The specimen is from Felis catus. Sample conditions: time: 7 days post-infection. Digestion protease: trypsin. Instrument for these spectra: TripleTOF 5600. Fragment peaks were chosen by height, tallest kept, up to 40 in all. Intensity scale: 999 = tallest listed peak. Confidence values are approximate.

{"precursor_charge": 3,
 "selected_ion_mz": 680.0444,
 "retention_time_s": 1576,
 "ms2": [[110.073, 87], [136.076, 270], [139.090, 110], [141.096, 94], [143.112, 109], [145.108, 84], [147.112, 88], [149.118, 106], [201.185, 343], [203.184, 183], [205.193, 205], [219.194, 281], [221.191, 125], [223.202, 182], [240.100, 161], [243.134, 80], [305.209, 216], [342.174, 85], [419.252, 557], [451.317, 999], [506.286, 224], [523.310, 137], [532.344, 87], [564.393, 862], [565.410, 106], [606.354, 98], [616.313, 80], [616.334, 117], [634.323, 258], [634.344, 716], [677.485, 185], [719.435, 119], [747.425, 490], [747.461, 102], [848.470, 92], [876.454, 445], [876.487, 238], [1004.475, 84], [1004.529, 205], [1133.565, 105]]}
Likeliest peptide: (itraq8)-NSQLEQENNLLK(itraq8) - 99%
PTMs: an iTRAQ 8-plex tag on the N-terminus and an iTRAQ 8-plex tag on K12; Calculated monoisotopic mass: 2037.1316 Da; Precursor error: -9.9 ppm; Matched intensity: 55%; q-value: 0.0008; From protein: TSC22 domain family protein 1 (TSC22D1, A0ABI7XXF8); Taxon: Felis catus; Neutral mass: 2037.111 Da; Order taken from the database: E5-Q6
Labelled peaks:
243.134 → internal-LE
305.209 → intact tag
342.174 → internal-NNL
419.252 → b1
451.317 → y1
506.286 → b2
564.393 → y2
606.354 → a3
616.334 → b3-H2O
634.344 → b3
677.485 → y3
719.435 → a4
747.425 → b4
1004.529 → b6
1133.565 → b7